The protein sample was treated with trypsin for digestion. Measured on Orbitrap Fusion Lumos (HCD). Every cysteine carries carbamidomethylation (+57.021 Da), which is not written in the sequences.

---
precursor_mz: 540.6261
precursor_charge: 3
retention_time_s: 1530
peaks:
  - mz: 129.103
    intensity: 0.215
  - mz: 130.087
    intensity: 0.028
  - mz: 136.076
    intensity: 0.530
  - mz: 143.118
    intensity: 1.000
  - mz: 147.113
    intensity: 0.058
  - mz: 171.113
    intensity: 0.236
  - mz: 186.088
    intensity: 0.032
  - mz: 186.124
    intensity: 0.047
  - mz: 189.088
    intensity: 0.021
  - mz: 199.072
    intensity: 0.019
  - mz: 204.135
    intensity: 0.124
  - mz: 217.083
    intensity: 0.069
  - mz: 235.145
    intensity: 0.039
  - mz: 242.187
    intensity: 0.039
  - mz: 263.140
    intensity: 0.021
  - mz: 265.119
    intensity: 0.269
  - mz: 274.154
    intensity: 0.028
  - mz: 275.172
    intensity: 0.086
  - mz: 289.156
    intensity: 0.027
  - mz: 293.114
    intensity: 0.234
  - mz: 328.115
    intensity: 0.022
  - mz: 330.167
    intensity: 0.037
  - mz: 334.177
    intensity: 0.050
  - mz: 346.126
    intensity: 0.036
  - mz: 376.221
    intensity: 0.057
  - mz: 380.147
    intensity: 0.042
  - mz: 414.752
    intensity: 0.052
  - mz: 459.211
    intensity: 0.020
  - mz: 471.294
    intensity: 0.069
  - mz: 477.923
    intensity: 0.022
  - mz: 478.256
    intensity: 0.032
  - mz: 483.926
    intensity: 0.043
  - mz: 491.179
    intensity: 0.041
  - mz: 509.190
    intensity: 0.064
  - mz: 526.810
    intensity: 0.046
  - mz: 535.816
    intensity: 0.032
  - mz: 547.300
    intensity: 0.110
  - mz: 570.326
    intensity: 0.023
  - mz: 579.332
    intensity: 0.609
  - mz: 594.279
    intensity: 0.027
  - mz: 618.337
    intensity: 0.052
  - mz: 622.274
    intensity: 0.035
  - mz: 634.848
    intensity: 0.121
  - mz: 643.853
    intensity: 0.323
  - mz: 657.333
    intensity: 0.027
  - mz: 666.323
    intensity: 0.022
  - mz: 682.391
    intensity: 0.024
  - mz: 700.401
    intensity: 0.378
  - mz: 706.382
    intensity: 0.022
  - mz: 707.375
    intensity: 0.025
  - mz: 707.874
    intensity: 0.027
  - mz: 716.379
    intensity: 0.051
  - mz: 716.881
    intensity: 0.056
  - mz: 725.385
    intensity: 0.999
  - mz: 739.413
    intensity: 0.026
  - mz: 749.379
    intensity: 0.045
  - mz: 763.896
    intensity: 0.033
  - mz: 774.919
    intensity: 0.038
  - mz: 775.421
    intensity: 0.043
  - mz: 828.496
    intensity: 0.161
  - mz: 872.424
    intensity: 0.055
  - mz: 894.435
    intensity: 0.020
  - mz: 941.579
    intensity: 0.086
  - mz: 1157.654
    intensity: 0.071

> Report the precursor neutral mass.
1618.856 Da, i.e. (m/z − 1.00728) × 3.

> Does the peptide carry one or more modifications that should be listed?
The answer is no.

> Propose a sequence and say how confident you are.
AVYESEIKPNLTAGK
Probability: 99%

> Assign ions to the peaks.
147.11	y1
204.14	y2
275.17	y3
376.22	y4
700.40	y7
828.50	y8
414.75	y8++
941.58	y9
471.29	y9++
535.82	y10++
1157.65	y11
579.33	y11++
643.85	y12++
725.39	y13++
483.93	y13+++
774.92	y14++
171.11	b2
334.18	b3
129.10	y1-H2O
130.09	y1-NH3
186.12	y2-H2O
682.39	y7-H2O
526.81	y10-H2O++
570.33	y11-H2O++
634.85	y12-H2O++
716.38	y13-H2O++
143.12	a2
189.09	ES-CO internal
199.07	ES-H2O internal
217.08	ES internal
235.15	VY-CO internal
242.19	IK internal
263.14	VY internal
265.12	YE-CO internal
293.11	YE internal
328.12	ESE-H2O internal
330.17	SEI internal
346.13	ESE internal
380.15	YES internal
459.21	ESEI internal
509.19	YESE internal
136.08	Imm-Y
716.88	y13-H2O++ 13C
775.42	y14++ 13C